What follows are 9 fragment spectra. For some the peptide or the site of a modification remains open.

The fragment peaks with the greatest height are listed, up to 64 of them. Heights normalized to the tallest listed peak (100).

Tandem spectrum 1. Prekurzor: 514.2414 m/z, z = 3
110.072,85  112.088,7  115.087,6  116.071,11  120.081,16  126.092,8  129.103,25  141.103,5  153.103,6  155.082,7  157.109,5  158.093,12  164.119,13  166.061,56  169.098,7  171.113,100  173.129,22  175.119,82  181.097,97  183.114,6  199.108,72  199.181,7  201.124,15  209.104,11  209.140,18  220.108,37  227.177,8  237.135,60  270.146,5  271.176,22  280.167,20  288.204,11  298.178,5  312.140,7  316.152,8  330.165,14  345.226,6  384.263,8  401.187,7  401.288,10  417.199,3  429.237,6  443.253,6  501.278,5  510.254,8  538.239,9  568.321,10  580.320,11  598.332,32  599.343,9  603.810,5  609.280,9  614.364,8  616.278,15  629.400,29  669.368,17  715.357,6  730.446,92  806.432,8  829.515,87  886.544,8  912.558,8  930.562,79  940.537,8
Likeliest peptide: VHPTMAHAPS[Phospho]SGLR
Confidence: more likely than not, 75%
Runners-up: VHPTMAHAPSS[Phospho]GLR (less likely, 25%)
Ions assigned (first sequence): 110.072 (immonium H) | 175.119 (y(1)) | 237.135 (b(2)) | 598.332 (y(6)-H3PO4) | 271.176 (y(2)-NH3) | 209.140 (a(2)) | 669.368 (y(7)-H3PO4) | 158.093 (y(1)-NH3) | 288.204 (y(2)) | 609.280 (int(PTMAHA)) | 806.432 (y(8)-H3PO4) | 112.088 (immonium R-NH3) | 401.187 (int(PTMA)) | 345.226 (y(3)) | 501.278 (y(5)-H3PO4) | 157.109 (y(1)-H2O) | 603.810 (y(12)-H3PO4^2)

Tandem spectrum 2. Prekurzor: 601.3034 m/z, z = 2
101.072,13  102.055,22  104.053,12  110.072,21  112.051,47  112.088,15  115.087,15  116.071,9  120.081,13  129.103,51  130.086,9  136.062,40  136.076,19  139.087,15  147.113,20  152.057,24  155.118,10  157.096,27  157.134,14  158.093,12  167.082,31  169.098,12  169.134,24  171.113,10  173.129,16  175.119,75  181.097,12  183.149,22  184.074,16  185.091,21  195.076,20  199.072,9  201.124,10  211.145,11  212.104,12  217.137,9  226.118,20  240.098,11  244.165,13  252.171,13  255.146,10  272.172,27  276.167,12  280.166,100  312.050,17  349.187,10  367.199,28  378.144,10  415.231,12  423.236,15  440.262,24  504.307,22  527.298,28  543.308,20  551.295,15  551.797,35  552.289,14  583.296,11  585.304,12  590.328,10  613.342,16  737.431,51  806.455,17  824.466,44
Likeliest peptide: S[Phospho]PISPISPPAR
Confidence: almost certain, 98%
Mods: phosphorylation on S1
Calculated mass: 1200.5904 Da
Matched intensity: 34%
Ions assigned: 280.166 (b(3)-H3PO4) | 175.119 (y(1)) | 737.431 (y(7)) | 824.466 (y(8)) | 167.082 (b(2)-H3PO4) | 527.298 (y(5)) | 367.199 (b(4)-H3PO4) | 440.262 (y(4)) | 806.455 (y(8)-H2O) | 112.088 (immonium R-NH3) | 423.236 (y(4)-NH3) | 158.093 (y(1)-NH3) | 255.146 (y(5)-H2O^2) | 378.144 (b(3))

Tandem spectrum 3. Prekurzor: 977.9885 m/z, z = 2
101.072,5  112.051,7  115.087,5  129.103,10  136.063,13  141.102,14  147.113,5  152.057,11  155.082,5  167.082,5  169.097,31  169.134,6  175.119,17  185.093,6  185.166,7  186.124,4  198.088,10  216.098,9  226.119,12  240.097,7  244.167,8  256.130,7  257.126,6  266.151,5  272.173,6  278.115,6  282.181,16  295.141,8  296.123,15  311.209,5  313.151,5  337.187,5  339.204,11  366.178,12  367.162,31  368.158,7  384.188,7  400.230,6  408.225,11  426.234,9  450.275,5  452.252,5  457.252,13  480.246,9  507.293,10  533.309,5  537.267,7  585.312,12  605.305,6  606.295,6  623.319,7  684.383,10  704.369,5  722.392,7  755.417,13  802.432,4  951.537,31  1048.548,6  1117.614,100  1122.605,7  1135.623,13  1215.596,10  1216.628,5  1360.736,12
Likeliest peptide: QSPALGSVPS[Phospho]PVAVQGPGAR
Confidence: more likely than not, 70%
Runners-up: QSPALGS[Phospho]VPSPVAVQGPGAR (less likely, 30%)
Ions assigned (first sequence): 1117.614 (y(12)-H3PO4) | 951.537 (y(10)) | 367.162 (b(4)-NH3) | 169.097 (int(PA)) | 175.119 (y(1)) | 282.181 (int(PAL)) | 296.123 (b(3)-NH3) | 141.102 (int(PA-CO)) | 755.417 (y(8)) | 457.252 (y(5)) | 226.119 (int(PGA)) | 585.312 (y(6)) | 366.178 (b(4)-H2O) | 1360.736 (y(15)-H3PO4) | 339.204 (int(PALG)) | 684.383 (y(7)) | 198.088 (b(2)-H2O) | 1215.596 (y(12)) | 480.246 (b(5)-NH3) | 426.234 (int(PALGS)) | 216.098 (b(2)) | 295.141 (b(3)-H2O) | 256.130 (int(SPA)) | 623.319 (b(7)-H2O) | 384.188 (b(4)) | 537.267 (b(6)-NH3) | 185.093 (int(SP)) | 400.230 (y(4)) | 313.151 (b(3)) | 101.072 (a(1)) | 167.082 (int(SP-H2O)) | 155.082 (int(GP))

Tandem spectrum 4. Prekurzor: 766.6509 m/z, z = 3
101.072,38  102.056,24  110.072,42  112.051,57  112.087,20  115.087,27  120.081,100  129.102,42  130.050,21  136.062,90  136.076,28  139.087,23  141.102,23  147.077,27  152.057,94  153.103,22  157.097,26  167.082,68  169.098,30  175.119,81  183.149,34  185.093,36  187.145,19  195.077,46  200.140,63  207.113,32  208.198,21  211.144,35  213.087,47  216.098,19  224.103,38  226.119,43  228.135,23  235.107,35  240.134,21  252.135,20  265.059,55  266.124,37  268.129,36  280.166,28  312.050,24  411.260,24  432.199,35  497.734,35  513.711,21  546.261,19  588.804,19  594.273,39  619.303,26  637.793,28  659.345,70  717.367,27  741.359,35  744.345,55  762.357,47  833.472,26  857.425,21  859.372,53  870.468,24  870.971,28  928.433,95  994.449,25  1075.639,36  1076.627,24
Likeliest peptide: HQPS[Phospho]PPVSFSQPS[Phospho]PAGSMGSR
Confidence: highly likely, 85%
Mods: phosphorylation on S4 and phosphorylation on S13
Calculated mass: 2296.9337 Da
Matched intensity: 28%
Ions assigned: 120.081 (immonium F) | 928.433 (y(10)-H3PO4) | 175.119 (y(1)) | 744.345 (y(8)-H2O) | 762.357 (y(8)) | 226.119 (int(PAG)) | 110.072 (immonium H) | 594.273 (y(6)) | 101.072 (immonium Q) | 266.124 (b(2)) | 432.199 (b(4)-H3PO4) | 513.711 (y(10)^2) | 112.087 (immonium R-NH3) | 216.098 (int(AGS))

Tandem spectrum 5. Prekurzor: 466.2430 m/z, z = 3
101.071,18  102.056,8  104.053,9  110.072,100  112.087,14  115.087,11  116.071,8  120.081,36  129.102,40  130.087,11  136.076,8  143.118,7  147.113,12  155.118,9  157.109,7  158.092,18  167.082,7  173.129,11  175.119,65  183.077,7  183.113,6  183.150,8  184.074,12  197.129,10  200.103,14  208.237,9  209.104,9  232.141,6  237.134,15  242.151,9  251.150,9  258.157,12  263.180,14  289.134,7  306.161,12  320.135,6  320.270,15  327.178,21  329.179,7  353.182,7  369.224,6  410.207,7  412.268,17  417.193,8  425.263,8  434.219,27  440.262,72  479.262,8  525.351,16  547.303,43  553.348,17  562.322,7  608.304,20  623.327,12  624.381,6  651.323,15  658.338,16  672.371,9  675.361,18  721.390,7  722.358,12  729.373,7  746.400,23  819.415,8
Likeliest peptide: RTS[Phospho]LIAQLQMR
Confidence: highly likely, 95%
Mods: phosphorylation on S3
Calculated mass: 1395.7058 Da
Matched intensity: 48%
Ions assigned: 440.262 (b(4)-H3PO4) | 175.119 (y(1)) | 547.303 (y(4)) | 434.219 (y(3)) | 746.400 (y(6)) | 327.178 (b(3)-H3PO4) | 101.071 (immonium Q) | 675.361 (y(5)) | 158.092 (y(1)-NH3) | 553.348 (b(5)-H3PO4) | 658.338 (y(5)-NH3) | 651.323 (b(5)) | 200.103 (int(AQ)) | 112.087 (immonium R-NH3) | 258.157 (b(2)) | 722.358 (b(6)) | 623.327 (a(5)) | 306.161 (y(2)) | 104.053 (immonium M) | 242.151 (int(QL)) | 417.193 (y(3)-NH3) | 289.134 (y(2)-NH3) | 157.109 (y(1)-H2O) | 729.373 (y(6)-NH3) | 624.381 (b(6)-H3PO4)

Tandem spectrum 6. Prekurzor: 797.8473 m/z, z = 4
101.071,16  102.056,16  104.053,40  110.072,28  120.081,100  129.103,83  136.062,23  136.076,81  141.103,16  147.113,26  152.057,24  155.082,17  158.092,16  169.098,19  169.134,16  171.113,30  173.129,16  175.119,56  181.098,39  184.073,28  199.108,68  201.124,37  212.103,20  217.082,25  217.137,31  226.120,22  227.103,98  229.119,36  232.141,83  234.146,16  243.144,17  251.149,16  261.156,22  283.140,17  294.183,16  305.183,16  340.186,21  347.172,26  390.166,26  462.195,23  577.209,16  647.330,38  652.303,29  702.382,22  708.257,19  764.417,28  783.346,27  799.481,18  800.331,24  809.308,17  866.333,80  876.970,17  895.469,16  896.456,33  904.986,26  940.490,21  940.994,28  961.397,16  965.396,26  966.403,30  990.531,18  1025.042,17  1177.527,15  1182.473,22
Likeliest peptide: IHS[Phospho]PDVAMSGAGGGGYFSNLTNSHDVGM[Oxidation]TGR
Confidence: about even, 45%
Runners-up: IHS[Phospho]PDVAM[Oxidation]SGAGGGGYFSNLTNSHDVGMTGR (less likely, 10%)
Ions assigned (first sequence): 120.081 (immonium F) | 232.141 (y(2)) | 136.076 (immonium Y) | 175.119 (y(1)) | 104.053 (immonium M) | 652.303 (y(12)^2) | 110.072 (immonium H) | 800.331 (b(7)) | 251.149 (b(2)) | 158.092 (y(1)-NH3)

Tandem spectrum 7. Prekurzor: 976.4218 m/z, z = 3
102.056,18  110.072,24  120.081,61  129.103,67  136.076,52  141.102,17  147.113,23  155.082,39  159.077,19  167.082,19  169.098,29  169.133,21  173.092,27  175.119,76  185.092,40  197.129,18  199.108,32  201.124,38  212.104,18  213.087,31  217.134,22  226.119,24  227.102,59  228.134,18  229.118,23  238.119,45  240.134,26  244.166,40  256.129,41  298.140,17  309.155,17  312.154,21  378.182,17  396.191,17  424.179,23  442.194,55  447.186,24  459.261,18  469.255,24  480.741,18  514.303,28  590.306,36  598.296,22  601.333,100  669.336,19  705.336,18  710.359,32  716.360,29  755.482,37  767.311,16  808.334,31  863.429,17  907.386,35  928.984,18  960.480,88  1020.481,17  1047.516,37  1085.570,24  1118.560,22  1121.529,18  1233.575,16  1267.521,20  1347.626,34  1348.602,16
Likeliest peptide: LGRAS[Phospho]QDPESC[Carbamidomethyl]IADPETLSDDGNPFR
Confidence: highly likely, 90%
Mods: phosphorylation on S5 and carbamidomethylation on C11
Calculated mass: 2926.2440 Da
Matched intensity: 19%
Ions assigned: 175.119 (y(1)) | 120.081 (immonium F) | 590.306 (y(5)) | 907.386 (y(8)) | 1347.626 (y(12)) | 710.359 (b(7)-H3PO4) | 808.334 (b(7)) | 102.056 (immonium E) | 705.336 (y(6)) | 1121.529 (y(10)) | 1020.481 (y(9))

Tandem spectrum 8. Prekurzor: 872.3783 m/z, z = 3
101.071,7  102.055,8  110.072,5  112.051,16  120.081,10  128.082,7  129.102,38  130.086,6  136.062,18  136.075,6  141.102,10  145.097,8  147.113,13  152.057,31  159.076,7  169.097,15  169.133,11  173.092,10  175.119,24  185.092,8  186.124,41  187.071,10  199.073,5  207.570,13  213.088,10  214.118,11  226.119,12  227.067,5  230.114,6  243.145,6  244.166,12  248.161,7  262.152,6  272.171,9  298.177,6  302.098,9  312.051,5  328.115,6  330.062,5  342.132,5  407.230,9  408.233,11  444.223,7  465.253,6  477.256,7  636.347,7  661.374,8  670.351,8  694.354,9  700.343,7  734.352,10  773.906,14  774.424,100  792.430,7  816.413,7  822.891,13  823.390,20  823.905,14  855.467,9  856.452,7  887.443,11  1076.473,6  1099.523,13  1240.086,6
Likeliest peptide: S[Phospho]DT[Phospho]ENKPVEEVKPDAPAAAEETK
Confidence: about even, 60%
Ions assigned: 129.102 (y(1)-H2O) | 1099.523 (y(11)) | 147.113 (y(1)) | 887.443 (y(9)) | 102.055 (immonium E) | 248.161 (y(2)) | 444.223 (y(9)^2) | 816.413 (y(8)) | 130.086 (y(1)-NH3)

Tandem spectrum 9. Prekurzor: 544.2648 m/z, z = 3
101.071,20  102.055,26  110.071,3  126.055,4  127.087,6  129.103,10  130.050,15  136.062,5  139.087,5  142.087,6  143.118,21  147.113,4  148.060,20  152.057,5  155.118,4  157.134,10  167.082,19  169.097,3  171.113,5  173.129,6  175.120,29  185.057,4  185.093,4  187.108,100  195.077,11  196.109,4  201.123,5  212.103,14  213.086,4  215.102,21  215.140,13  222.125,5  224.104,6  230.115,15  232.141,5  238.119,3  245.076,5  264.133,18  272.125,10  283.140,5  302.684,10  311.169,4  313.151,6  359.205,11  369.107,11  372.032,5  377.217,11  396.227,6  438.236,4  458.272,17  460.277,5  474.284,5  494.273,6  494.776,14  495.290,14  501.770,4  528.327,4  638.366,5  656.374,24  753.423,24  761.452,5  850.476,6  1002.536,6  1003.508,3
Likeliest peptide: DVGIQTS[Phospho]PPPTPSVR
Confidence: more likely than not, 75%
Runners-up: DVGIQT[Phospho]SPPPTPSVR (less likely, 20%)
Ions assigned (first sequence): 187.108 (a(2)) | 175.120 (y(1)) | 656.374 (y(6)) | 753.423 (y(7)) | 215.102 (b(2)) | 101.071 (immonium Q) | 458.272 (y(4)) | 377.217 (y(7)^2) | 272.125 (b(3)) | 850.476 (y(8)) | 638.366 (y(6)-H2O)

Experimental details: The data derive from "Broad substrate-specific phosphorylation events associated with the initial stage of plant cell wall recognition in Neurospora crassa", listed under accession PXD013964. Source organism: Neurospora crassa. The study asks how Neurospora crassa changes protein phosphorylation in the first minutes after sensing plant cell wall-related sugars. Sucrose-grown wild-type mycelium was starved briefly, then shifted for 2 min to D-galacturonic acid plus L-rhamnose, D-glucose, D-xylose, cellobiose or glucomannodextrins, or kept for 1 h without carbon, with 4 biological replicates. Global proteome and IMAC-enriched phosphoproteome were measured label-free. The digestion used trypsin. Spectra were acquired on Q Exactive.